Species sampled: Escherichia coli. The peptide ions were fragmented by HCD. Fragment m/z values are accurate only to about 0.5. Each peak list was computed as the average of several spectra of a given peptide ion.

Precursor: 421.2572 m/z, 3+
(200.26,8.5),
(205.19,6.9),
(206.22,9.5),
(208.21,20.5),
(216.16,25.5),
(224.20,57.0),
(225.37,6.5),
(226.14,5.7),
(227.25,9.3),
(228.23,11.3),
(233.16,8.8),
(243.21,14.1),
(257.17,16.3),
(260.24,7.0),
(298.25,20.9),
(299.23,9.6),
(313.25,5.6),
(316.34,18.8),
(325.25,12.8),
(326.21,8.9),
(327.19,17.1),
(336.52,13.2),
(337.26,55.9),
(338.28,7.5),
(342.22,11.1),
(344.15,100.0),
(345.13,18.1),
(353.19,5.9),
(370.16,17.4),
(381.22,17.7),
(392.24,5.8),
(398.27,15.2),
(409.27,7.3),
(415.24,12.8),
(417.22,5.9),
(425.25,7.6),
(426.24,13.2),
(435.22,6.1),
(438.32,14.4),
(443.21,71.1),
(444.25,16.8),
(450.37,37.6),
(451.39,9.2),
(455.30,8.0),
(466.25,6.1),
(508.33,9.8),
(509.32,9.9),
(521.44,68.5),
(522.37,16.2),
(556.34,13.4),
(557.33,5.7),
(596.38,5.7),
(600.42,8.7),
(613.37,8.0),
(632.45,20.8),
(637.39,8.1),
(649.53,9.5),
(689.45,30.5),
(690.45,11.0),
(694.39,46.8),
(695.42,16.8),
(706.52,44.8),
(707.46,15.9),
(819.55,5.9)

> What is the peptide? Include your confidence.
  TNQVLGQALL[Label:13C(6)]AK (confidence 99%)

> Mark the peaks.
| m/z | ion |
|---|---|
| 216.16 | b2 |
| 325.25 | y6++ |
| 327.19 | b3-NH3 |
| 337.26 | y3 |
| 344.15 | b3 |
| 425.25 | b4-H2O |
| 426.24 | b4-NH3 |
| 443.21 | b4 |
| 444.25 | b4 iso1 |
| 450.37 | y4 |
| 451.39 | y4 iso1 |
| 521.44 | y5 |
| 522.37 | y5 iso1 |
| 556.34 | b5 |
| 557.33 | b5 iso1 |
| 596.38 | b6-NH3 |
| 613.37 | b6 |
| 632.45 | y6-NH3 |
| 649.53 | y6 |
| 706.52 | y7 |
| 707.46 | y7 iso1 |
| 819.55 | y8 |

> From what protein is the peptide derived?
Tryptophan synthase beta chain (trpB, P0A879), residues 88 to 99.

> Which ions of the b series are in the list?
b2, b3, b4, b5 and b6.

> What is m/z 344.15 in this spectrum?
The peak at m/z 344.15 is b3: the first 3 residues (TNQ), charge 1+.

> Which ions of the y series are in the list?
y3, y4, y5, y6, y7 and y8.